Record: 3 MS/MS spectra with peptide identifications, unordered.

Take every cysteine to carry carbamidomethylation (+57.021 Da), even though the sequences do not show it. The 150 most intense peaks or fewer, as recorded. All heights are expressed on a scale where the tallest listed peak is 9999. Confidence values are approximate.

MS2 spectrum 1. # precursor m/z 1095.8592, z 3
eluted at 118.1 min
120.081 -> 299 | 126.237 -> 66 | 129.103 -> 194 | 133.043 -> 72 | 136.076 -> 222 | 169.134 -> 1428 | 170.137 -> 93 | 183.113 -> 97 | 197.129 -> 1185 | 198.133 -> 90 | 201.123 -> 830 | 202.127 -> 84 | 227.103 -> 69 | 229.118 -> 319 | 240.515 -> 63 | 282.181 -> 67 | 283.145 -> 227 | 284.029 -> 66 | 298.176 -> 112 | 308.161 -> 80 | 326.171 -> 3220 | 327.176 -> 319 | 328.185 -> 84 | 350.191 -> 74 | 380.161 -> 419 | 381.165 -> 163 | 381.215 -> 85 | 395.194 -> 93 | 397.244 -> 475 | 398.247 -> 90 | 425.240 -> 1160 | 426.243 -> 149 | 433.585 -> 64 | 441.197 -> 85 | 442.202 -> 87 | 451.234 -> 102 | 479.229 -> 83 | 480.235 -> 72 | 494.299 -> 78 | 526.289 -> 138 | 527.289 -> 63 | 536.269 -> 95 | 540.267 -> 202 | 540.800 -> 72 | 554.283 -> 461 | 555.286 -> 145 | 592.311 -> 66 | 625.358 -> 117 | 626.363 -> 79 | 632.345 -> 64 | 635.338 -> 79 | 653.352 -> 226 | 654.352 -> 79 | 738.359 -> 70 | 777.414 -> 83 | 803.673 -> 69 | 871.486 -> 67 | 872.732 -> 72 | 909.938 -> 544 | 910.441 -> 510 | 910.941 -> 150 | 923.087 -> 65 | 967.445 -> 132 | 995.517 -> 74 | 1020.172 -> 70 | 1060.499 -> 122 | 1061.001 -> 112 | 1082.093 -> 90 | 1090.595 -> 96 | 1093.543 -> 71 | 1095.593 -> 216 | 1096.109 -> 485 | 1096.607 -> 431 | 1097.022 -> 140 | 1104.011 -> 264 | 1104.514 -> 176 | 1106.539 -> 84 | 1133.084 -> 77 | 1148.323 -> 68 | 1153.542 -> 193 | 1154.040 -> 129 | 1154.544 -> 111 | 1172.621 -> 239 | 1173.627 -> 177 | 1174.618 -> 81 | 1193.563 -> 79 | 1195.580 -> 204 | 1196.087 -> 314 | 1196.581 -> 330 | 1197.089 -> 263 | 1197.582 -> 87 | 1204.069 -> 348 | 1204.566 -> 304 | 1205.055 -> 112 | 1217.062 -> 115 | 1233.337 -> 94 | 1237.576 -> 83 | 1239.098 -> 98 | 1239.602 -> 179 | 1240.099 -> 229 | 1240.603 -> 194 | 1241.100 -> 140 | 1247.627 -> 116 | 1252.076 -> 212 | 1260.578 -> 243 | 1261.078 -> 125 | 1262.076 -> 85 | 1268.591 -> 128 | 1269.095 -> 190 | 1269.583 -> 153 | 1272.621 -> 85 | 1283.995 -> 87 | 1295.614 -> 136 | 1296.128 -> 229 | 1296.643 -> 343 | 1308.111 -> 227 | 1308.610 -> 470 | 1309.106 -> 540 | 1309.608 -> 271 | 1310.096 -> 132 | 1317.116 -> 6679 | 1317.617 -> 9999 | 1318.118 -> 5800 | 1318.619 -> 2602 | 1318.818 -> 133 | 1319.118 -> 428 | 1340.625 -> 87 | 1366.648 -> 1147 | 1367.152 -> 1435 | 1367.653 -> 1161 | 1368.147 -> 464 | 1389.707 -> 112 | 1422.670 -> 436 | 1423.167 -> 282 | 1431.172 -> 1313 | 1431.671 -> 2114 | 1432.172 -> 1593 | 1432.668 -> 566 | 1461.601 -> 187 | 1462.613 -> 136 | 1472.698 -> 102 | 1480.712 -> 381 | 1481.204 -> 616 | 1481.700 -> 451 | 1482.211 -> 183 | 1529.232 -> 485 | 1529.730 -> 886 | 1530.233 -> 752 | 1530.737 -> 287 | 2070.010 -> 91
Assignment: DLPVEVPETVSWDCNRSEPWRVSASWAL - 0.90
Mods: only the fixed ones; Theoretical neutral mass: 3284.5561 Da; Share of listed intensity explained: 83%; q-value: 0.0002; Organism: Trichoplusia ni
Fragment ions:
- imm(C(cam)), 133.043
- PV-CO internal, 169.134
- PV-CO internal M+1, 170.137
- PV internal, 197.129
- PV internal M+1, 198.133
- a_2, 201.123
- a_2 M+1, 202.127
- PE internal, 227.103
- b_2, 229.118
- a_3, 298.176
- b_3-H2O, 308.161
- b_3, 326.171
- b_3 M+1, 327.176
- VEV internal, 328.185
- a_4, 397.244
- a_4 M+1, 398.247
- b_4, 425.240
- b_4 M+1, 426.243
- a_5, 526.289
- a_5 M+1, 527.289
- b_5-H2O, 536.269
- b_5, 554.283
- b_5 M+1, 555.286
- a_6, 625.358
- a_6 M+1, 626.363
- b_6-H2O, 635.338
- b_6, 653.352
- b_6 M+1, 654.352
- y_8-H2O, 871.486
- y_15^2, 909.938
- y_15^2 M+1, 910.441
- y_15^2 M+2, 910.941
- y_16^2, 967.445
- y_17^2, 1060.499
- y_17^2 M+1, 1061.001
- y_18^2, 1104.011
- y_18^2 M+1, 1104.514
- y_19^2, 1153.542
- y_19^2 M+1, 1154.040
- y_19^2 M+2, 1154.544
- y_10, 1172.621
- y_10 M+1, 1173.627
- y_20^2, 1204.069
- y_20^2 M+1, 1204.566
- y_21^2, 1268.591
- y_21^2 M+1, 1269.095
- y_22-H2O^2, 1308.111
- y_22-NH3^2, 1308.610
- y_22-NH3^2 M+1, 1309.106
- y_22-NH3^2 M+2, 1309.608
- y_22^2, 1317.116
- y_22^2 M+1, 1317.617
- y_22^2 M+2, 1318.118
- y_22^2 M+3, 1318.619
- y_23^2, 1366.648
- y_23^2 M+1, 1367.152
- y_23^2 M+2, 1367.653
- y_23^2 M+3, 1368.147
- y_24-NH3^2, 1422.670
- y_24-NH3^2 M+1, 1423.167
- y_24^2, 1431.172
- y_24^2 M+1, 1431.671
- y_24^2 M+2, 1432.172
- y_24^2 M+3, 1432.668
- y_25^2, 1480.712
- y_25^2 M+1, 1481.204
- y_25^2 M+2, 1481.700
- y_25^2 M+3, 1482.211
- y_26^2, 1529.232
- y_26^2 M+1, 1529.730
- y_26^2 M+2, 1530.233
- y_26^2 M+3, 1530.737

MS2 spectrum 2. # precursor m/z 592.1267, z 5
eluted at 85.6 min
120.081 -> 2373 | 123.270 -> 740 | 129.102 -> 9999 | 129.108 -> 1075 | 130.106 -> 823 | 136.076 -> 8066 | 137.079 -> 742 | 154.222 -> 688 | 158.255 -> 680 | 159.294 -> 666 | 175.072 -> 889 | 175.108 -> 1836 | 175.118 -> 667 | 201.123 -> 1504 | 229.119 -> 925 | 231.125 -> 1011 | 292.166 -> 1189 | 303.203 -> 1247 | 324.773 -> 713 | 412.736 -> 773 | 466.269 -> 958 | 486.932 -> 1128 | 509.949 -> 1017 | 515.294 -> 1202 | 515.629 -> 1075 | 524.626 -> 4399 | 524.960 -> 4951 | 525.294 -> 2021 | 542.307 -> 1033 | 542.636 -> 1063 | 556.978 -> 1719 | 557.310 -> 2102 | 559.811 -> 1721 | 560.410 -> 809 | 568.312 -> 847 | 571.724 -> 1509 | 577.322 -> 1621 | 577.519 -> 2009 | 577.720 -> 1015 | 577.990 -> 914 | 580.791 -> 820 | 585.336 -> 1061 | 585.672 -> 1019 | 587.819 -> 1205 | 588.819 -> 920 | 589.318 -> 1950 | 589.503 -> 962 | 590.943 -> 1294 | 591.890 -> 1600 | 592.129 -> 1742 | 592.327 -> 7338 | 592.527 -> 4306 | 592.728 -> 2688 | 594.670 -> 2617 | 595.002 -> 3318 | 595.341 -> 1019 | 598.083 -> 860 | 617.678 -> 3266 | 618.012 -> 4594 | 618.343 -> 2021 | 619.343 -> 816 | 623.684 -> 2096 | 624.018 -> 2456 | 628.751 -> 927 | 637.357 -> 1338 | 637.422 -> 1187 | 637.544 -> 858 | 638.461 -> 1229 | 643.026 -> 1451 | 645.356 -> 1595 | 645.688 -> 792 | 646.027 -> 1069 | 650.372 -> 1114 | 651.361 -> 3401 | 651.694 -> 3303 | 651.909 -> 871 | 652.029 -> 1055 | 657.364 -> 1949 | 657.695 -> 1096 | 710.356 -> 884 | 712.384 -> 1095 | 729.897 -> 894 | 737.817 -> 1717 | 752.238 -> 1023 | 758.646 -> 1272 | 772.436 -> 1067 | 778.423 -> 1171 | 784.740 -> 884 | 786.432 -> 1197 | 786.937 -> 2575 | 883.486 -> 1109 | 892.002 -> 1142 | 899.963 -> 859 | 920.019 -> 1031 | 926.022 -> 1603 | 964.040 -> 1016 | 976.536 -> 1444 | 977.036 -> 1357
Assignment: DLFARRFRTHGTIPLSTYMKVYKVG - 0.90
Mods: none; Theoretical neutral mass: 2955.5905 Da; Share of listed intensity explained: 35%; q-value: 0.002; Organism: Trichoplusia ni
Fragment ions:
- imm(F), 120.081
- imm(Y), 136.076
- imm(Y) M+1, 137.079
- y_2, 175.108
- a_2, 201.123
- b_2, 229.119
- y_3, 303.203
- y_7^2, 412.736
- y_4, 466.269
- b_12^3, 486.932
- b_13^3, 524.626
- b_13^3 M+1, 524.960
- b_13^3 M+2, 525.294
- b_14^3, 556.978
- b_14^3 M+1, 557.310
- precursor^5, 592.129
- b_15^3, 594.670
- b_15^3 M+1, 595.002
- b_15^3 M+2, 595.341
- b_16^3, 623.684
- b_16^3 M+1, 624.018
- b_17^3, 657.364
- b_17^3 M+1, 657.695
- b_12^2, 729.897
- b_13^2, 786.432
- b_16-H2O^2, 926.022
- b_17-H2O^2, 976.536
- b_17-H2O^2 M+1, 977.036

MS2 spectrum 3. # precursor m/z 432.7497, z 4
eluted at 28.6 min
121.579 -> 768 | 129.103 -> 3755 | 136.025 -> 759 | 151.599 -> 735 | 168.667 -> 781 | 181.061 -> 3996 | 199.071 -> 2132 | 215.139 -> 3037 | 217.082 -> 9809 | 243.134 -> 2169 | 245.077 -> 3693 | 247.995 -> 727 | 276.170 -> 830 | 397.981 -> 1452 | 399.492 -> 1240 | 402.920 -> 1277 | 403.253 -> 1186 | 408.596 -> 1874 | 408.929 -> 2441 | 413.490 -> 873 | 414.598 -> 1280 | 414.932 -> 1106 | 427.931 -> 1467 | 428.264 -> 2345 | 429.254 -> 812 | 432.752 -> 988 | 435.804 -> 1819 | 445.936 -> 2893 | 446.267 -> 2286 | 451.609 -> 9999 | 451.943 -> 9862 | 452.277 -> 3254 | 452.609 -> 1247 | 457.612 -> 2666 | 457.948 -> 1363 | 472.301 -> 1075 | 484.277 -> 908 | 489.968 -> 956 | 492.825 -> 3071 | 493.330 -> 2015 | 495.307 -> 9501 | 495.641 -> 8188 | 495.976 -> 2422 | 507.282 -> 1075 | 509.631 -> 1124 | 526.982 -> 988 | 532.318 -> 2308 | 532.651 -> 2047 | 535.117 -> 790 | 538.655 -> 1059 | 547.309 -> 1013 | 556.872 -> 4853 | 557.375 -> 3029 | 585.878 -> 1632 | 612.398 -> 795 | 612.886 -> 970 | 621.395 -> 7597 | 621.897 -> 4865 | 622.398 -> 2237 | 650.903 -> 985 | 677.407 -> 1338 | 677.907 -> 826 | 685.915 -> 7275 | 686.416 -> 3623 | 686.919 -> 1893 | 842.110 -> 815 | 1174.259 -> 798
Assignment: DELEEKNKKLRVRA - 0.90
Mods: none; Theoretical neutral mass: 1726.9690 Da; Share of listed intensity explained: 54%; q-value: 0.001; Organism: Trichoplusia ni
Fragment ions:
- EL-CO internal, 215.139
- a_2, 217.082
- EL internal, 243.134
- b_2, 245.077
- y_10^3, 414.598
- y_10^3 M+1, 414.932
- precursor^4, 432.752
- y_7^2, 435.804
- y_11^3, 457.612
- y_11^3 M+1, 457.948
- y_8^2, 492.825
- y_8^2 M+1, 493.330
- y_12^3, 495.307
- y_12^3 M+1, 495.641
- y_12^3 M+2, 495.976
- y_9^2, 556.872
- y_9^2 M+1, 557.375
- y_10-NH3^2, 612.886
- y_10^2, 621.395
- y_10^2 M+1, 621.897
- y_10^2 M+2, 622.398
- y_11-NH3^2, 677.407
- y_11-NH3^2 M+1, 677.907
- y_11^2, 685.915
- y_11^2 M+1, 686.416
- y_11^2 M+2, 686.919

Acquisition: The material is from Trichoplusia ni. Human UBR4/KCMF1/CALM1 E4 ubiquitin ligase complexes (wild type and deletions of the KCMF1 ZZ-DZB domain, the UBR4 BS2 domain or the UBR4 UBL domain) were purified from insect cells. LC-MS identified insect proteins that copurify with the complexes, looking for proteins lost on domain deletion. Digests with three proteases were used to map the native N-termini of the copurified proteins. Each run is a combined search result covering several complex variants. Protease: Asp-N. Note that the data were acquired on Orbitrap Exploris 480 with HCD fragmentation.